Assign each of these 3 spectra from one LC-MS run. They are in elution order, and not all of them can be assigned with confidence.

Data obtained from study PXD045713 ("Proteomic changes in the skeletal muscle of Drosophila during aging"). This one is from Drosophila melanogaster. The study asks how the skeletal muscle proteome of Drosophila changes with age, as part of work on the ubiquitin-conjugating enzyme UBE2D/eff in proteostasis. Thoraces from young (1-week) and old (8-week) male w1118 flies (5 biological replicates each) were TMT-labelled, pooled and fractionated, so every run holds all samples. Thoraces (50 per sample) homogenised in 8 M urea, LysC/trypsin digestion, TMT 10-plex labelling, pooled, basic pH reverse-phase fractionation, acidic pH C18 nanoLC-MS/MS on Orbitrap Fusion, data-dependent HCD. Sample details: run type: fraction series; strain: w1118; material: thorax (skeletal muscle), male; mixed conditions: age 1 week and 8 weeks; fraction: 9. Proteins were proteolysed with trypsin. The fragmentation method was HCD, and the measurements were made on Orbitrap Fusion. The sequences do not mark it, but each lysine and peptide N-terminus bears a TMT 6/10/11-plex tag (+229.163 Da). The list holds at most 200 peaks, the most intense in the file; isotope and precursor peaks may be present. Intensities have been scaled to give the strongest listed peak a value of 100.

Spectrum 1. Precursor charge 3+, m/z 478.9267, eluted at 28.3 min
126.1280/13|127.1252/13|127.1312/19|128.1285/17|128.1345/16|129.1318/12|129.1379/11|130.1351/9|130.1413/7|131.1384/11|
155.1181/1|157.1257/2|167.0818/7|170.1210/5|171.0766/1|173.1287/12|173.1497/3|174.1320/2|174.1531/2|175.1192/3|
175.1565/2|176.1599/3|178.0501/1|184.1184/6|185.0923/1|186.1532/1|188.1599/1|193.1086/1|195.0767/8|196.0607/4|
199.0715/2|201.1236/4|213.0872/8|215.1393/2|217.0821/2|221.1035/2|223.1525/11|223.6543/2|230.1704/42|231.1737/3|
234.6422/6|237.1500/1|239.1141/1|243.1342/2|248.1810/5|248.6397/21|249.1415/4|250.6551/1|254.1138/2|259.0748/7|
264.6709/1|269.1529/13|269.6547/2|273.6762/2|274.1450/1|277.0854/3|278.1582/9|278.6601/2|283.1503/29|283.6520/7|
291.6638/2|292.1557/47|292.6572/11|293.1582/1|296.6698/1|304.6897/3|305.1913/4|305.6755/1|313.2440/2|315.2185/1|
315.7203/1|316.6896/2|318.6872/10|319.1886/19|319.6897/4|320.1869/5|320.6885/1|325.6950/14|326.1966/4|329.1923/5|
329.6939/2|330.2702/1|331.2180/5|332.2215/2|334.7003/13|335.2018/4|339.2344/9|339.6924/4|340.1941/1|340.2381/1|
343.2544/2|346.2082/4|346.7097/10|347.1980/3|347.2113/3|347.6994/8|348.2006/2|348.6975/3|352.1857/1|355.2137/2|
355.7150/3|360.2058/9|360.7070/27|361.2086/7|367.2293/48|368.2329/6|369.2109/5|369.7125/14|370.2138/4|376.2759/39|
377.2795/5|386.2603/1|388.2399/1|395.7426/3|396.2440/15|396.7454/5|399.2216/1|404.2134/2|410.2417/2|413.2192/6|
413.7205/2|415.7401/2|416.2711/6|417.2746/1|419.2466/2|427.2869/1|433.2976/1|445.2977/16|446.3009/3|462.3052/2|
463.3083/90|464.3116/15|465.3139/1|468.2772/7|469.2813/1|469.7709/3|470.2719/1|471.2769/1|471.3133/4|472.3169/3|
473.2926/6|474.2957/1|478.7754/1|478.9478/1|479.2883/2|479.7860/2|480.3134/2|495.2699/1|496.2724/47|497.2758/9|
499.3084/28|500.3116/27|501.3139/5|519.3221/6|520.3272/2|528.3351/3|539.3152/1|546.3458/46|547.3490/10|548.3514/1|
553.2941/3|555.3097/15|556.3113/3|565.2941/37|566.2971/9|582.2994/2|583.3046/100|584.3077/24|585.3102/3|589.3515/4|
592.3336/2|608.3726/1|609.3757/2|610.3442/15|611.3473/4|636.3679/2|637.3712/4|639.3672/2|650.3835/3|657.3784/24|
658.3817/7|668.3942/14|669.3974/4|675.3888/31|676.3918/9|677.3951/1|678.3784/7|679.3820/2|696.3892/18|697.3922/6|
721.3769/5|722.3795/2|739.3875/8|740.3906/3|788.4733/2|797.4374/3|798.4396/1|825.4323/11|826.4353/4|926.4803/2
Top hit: HESIEM[+15.9949]SK (firm, 99%)
Matched intensity: 68%
Peak identities:
tag reporter	126.1280
tag reporter	127.1252
tag reporter	127.1312
tag reporter	128.1285
tag reporter	128.1345
tag reporter	129.1318
tag reporter	129.1379
tag reporter	130.1351
tag reporter	130.1413
tag reporter	131.1384
internal SI-CO	173.1287
internal SI-CO isotope	174.1320
b1^2+	184.1184
internal ES-H2O	199.0715
internal SI	201.1236
internal IE-CO	215.1393
internal ES	217.0821
y2-H2O^2+	223.1525
y2-H2O^2+ isotope	223.6543
cleaved tag	230.1704
cleaved tag isotope	231.1737
internal IE	243.1342
b2^2+	248.6397
b2^2+ isotope	249.1415
internal EM[+15.9949]-H2O	259.0748
y3-CH4SO^2+	273.6762
internal EM[+15.9949]	277.0854
b3-H2O^2+	283.1503
b3-H2O^2+ isotope	283.6520
b3^2+	292.1557
b3^2+ isotope	292.6572
b3^2+ 2nd isotope	293.1582
y3-H2O^2+	296.6698
y3^2+	305.6755
a1	339.2344
b4-H2O^2+	339.6924
b4-H2O^2+ isotope	340.1941
a1 isotope	340.2381
b4^2+	348.6975
b1	367.2293
b1 isotope	368.2329
y1	376.2759
y1 isotope	377.2795
b5-H2O^2+	404.2134
b5^2+	413.2192
b5^2+ isotope	413.7205
y2-H2O	445.2977
y2-H2O isotope	446.3009
y2	463.3083
y2 isotope	464.3116
y2 2nd isotope	465.3139
a2	468.2772
a2 isotope	469.2813
b2	496.2724
b2 isotope	497.2758
y3-CH4SO	546.3458
y3-CH4SO isotope	547.3490
y3-CH4SO 2nd isotope	548.3514
a3	555.3097
a3 isotope	556.3113
b3-H2O	565.2941
b3-H2O isotope	566.2971
b3	583.3046
b3 isotope	584.3077
b3 2nd isotope	585.3102
y3-H2O	592.3336
y3	610.3442
y3 isotope	611.3473
a4	668.3942
a4 isotope	669.3974
y4-CH4SO	675.3888
y4-CH4SO isotope	676.3918
y4-CH4SO 2nd isotope	677.3951
b4-H2O	678.3784
b4-H2O isotope	679.3820
b4	696.3892
b4 isotope	697.3922
y4-H2O	721.3769
y4-H2O isotope	722.3795
y4	739.3875
y4 isotope	740.3906
y5-CH4SO	788.4733
a5	797.4374
a5 isotope	798.4396
b5	825.4323
b5 isotope	826.4353

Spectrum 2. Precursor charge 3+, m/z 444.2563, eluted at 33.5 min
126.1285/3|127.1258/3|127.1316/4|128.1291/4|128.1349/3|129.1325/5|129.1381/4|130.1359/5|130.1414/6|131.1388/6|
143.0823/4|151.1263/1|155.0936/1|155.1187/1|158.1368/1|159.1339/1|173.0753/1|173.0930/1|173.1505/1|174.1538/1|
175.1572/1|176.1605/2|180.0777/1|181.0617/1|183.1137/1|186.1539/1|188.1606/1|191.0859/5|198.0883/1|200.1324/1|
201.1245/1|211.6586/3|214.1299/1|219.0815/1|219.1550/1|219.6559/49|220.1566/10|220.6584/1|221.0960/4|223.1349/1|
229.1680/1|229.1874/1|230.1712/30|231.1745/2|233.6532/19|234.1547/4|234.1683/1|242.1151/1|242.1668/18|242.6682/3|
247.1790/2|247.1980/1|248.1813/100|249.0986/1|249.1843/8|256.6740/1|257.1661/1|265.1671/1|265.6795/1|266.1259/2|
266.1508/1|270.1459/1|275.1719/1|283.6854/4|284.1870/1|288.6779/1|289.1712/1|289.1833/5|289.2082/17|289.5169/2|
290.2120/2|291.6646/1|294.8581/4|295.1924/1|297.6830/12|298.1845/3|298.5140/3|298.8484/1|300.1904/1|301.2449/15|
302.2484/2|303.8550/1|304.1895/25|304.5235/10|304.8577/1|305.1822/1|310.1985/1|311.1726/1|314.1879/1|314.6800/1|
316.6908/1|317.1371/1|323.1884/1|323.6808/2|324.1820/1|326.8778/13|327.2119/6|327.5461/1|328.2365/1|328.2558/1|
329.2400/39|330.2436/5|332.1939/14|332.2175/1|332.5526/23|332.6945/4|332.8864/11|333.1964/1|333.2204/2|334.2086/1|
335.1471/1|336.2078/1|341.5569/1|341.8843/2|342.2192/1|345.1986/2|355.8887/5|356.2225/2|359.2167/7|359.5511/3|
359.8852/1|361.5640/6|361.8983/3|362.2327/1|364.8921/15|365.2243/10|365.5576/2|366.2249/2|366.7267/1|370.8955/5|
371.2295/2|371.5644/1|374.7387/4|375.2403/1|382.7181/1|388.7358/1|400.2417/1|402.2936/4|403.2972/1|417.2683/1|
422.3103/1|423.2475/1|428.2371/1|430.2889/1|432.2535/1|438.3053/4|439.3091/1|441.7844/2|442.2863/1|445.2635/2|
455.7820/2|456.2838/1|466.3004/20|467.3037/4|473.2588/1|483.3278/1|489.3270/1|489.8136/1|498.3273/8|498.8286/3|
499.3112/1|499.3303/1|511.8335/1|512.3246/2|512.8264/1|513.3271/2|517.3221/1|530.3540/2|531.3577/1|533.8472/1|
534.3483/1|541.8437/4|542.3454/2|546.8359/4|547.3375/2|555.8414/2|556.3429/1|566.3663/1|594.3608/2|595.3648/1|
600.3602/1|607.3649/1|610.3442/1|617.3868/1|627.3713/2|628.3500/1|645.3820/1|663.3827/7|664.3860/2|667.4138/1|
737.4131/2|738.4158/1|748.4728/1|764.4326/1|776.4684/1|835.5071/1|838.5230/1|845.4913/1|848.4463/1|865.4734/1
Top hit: no confident match

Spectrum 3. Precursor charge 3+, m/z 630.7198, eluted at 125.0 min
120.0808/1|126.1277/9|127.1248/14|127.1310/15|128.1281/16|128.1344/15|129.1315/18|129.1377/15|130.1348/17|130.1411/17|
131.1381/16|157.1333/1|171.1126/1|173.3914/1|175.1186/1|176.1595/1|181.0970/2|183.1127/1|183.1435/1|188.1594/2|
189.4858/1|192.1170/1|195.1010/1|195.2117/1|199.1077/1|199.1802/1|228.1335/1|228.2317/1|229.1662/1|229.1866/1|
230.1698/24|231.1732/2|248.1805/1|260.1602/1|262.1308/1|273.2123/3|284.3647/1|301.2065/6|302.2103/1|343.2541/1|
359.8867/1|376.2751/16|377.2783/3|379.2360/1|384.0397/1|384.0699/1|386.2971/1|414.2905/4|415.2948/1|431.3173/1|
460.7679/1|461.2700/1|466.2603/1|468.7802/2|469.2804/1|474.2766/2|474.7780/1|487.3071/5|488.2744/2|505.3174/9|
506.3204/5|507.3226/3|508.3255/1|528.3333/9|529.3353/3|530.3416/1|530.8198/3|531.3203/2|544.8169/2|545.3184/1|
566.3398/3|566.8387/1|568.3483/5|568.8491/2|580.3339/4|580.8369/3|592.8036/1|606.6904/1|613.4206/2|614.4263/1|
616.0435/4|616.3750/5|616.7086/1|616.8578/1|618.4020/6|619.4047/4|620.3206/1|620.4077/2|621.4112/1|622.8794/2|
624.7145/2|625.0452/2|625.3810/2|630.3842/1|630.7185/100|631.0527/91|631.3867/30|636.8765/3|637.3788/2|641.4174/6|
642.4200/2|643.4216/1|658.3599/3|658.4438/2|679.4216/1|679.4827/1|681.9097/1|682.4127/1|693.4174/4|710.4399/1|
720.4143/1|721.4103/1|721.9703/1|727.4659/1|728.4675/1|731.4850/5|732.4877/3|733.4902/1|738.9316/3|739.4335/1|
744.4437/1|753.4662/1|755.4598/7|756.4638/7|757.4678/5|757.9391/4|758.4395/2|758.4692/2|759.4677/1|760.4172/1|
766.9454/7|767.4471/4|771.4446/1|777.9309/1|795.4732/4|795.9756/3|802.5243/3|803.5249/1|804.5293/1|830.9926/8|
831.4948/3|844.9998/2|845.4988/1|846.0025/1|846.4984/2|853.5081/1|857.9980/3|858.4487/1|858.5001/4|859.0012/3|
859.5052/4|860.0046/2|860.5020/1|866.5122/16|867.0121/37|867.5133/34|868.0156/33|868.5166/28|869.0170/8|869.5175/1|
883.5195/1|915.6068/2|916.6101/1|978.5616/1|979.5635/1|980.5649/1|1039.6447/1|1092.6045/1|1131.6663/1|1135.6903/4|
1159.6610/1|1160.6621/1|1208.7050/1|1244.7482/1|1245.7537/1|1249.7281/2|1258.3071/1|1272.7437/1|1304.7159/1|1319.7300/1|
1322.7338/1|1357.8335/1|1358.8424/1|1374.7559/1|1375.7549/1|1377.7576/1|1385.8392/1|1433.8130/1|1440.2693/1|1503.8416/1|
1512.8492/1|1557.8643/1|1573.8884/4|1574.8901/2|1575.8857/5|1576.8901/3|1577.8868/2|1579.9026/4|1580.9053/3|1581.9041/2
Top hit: RFLLVDEGLELK (speculative, 25%); RFLLVDEGLLEK (speculative, 15%)
Peak identities for the first candidate:
imm F	120.0808
tag reporter	126.1277
tag reporter	127.1248
tag reporter	127.1310
tag reporter	128.1281
tag reporter	128.1344
tag reporter	129.1315
tag reporter	129.1377
tag reporter	130.1348
tag reporter	130.1411
tag reporter	131.1381
cleaved tag	230.1698
cleaved tag isotope	231.1732
y1	376.2751
y1 isotope	377.2783
b6^2+	487.3071
b8^2+	580.3339
b8^2+ isotope	580.8369
y3	618.4020
y3 isotope	619.4047
y3 2nd isotope	620.4077
y3 3rd isotope	621.4112
y9^2+	622.8794
prec-H2O^3+	624.7145
prec-H2O^3+ isotope	625.0452
prec-H2O^3+ 2nd isotope	625.3810
prec^3+	630.7185
prec^3+ isotope	631.0527
prec^3+ 2nd isotope	631.3867
b9^2+	636.8765
b9^2+ isotope	637.3788
y10^2+	679.4216
y4	731.4850
y4 isotope	732.4877
y4 2nd isotope	733.4902
y11-NH3^2+	744.4437
b11^2+	757.9391
b11^2+ isotope	758.4395
y8	1131.6663
b8	1159.6610
b8 isotope	1160.6621
y9	1244.7482
y9 isotope	1245.7537
b9	1272.7437
y10	1357.8335
y10 isotope	1358.8424